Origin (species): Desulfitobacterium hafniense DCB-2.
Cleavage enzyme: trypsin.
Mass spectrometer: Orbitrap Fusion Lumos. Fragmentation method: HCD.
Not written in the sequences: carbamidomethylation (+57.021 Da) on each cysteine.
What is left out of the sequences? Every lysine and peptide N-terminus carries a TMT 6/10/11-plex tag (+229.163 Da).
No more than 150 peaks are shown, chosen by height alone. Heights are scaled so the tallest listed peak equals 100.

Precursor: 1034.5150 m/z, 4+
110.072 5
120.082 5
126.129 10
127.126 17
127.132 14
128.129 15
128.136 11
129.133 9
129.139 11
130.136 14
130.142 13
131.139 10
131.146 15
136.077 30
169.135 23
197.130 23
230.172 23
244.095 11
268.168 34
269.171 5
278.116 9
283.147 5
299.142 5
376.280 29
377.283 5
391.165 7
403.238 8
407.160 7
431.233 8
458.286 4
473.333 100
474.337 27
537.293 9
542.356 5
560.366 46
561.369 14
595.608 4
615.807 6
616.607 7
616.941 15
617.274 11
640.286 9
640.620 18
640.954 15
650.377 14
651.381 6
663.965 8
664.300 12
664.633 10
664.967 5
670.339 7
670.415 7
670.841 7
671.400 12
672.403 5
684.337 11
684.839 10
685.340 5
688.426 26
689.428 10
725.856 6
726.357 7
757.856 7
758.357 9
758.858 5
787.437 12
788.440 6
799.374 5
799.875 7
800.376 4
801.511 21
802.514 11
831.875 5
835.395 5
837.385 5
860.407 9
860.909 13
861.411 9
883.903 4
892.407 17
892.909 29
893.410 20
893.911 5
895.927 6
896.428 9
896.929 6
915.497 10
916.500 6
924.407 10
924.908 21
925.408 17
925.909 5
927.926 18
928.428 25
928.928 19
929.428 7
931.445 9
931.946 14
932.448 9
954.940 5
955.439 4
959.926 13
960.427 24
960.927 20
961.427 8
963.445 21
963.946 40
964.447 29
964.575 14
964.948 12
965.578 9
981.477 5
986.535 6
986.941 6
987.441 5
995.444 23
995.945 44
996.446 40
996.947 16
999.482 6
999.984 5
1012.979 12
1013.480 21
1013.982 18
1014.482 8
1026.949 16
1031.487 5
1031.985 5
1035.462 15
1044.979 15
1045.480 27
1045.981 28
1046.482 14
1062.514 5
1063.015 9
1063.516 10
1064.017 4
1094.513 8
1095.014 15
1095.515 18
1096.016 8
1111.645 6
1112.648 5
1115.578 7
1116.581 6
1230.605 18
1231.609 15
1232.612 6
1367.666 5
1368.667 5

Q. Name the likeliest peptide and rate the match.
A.
1) SGYLHQAEDHM[Oxidation]M[Oxidation]ADAAVVPVAYYNEFYLQSPK	99%

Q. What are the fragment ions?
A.
y2: 473.333
y3: 560.366
b16^2+ isotope: 995.945
b16^2+ 2nd isotope: 996.446
int. PVA: 268.168
imm(Y): 136.077
y1: 376.280
b17^2+ 2nd isotope: 1045.981
y2 isotope: 474.337
b17^2+ isotope: 1045.480
y4: 688.426
b15^2+ isotope: 960.427
int. VP: 197.130
b16^2+: 995.444
cleaved tag: 230.172
int. VP-CO: 169.135
y5: 801.511
b14^2+ isotope: 924.908
b15^2+ 2nd isotope: 960.927
b15^3+ isotope: 640.620
b18^2+ 2nd isotope: 1095.515
b9: 1230.605
b14^2+ 2nd isotope: 925.408
tag reporter: 127.126
b16^2+ 3rd isotope: 996.947
b18^2+ isotope: 1095.014
tag reporter: 131.146
b9 isotope: 1231.609
b17^2+: 1044.979
b14^3+ isotope: 616.941
tag reporter: 128.129
b15^3+ 2nd isotope: 640.954
y3 isotope: 561.369
tag reporter: 130.136
tag reporter: 127.132
y6: 964.575
b4: 650.377
b17^2+ 3rd isotope: 1046.482
b15^2+: 959.926
tag reporter: 130.142
y4-NH3: 671.400
b16^3+ isotope: 664.300
b5: 787.437
y5 isotope: 802.514
b10^2+: 684.337
int. NE: 244.095
tag reporter: 129.139
tag reporter: 128.136
b14^3+ 2nd isotope: 617.274
b10^2+ isotope: 684.839
b16^3+ 2nd isotope: 664.633
tag reporter: 126.129
y4 isotope: 689.428
b14^2+: 924.407
tag reporter: 131.139
b6: 915.497
int. YN: 278.116
y6 isotope: 965.578
tag reporter: 129.133
b15^3+: 640.286
b11^2+ isotope: 758.357
b3: 537.293
int. PVAY: 431.233
b18^2+: 1094.513
b18^2+ 3rd isotope: 1096.016
b16^3+: 663.965
b15^2+ 3rd isotope: 961.427
y4-H2O: 670.415
b14^3+: 616.607
int. YNE: 407.160
b11^2+: 757.856
b8: 1115.578
int. NEF: 391.165
b8 isotope: 1116.581
b5 isotope: 788.440
b16-NH3^2+: 986.941
b9^2+: 615.807
b9 2nd isotope: 1232.612
b4 isotope: 651.381
b7: 986.535
y7: 1111.645
b6 isotope: 916.500
int. PVA isotope: 269.171
y3-H2O: 542.356
y7 isotope: 1112.648
y1 isotope: 377.283
b14^2+ 3rd isotope: 925.909
y4-NH3 isotope: 672.403
b11^2+ 2nd isotope: 758.858
b10^2+ 2nd isotope: 685.340
b10 isotope: 1368.667
b16^3+ 3rd isotope: 664.967
imm(F): 120.082
b16-NH3^2+ isotope: 987.441
imm(H): 110.072
b10: 1367.666